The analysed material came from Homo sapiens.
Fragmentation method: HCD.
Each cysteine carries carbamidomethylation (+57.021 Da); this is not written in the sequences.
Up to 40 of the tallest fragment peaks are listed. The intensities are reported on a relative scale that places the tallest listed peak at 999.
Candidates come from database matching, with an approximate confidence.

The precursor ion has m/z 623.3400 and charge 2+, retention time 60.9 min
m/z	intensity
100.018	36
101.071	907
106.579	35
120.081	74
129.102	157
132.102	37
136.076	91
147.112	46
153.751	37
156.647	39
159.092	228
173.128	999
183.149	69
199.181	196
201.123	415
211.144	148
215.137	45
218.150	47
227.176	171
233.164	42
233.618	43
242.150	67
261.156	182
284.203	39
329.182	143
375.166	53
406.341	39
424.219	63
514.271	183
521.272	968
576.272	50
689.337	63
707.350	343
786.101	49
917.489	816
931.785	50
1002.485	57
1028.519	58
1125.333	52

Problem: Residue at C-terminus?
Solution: Lysine, written K.

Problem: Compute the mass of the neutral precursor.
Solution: The expression (m/z − 1.00728) × 2 evaluates to 1244.665 Da.

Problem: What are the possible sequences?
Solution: SLQPIWPYNK (99%)

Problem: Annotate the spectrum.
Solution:
* 101.071 = imm Q
* 129.102 = y1-H2O
* 136.076 = imm Y
* 147.112 = y1
* 159.092 = imm W
* 173.128 = a2
* 183.149 = PI-CO internal
* 201.123 = b2
* 211.144 = PI internal
* 242.150 = LQ internal
* 261.156 = y2
* 329.182 = b3
* 375.166 = PYN internal
* 424.219 = y3
* 521.272 = y4
* 707.350 = y5
* 917.489 = y7
* 1028.519 = y8-NH3

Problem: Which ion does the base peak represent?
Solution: That's a2 at m/z 173.128, in other words the first 2 residues (SL), charge 1+, minus CO.

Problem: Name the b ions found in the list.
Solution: b2 and b3.

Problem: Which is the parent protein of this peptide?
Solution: Intermembrane lipid transfer protein VPS13B (VPS13B, Q7Z7G8), residues 2942 to 2951.

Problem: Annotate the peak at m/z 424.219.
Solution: mz=424.219; ion=y3; description=the last 3 residues (YNK), charge 1+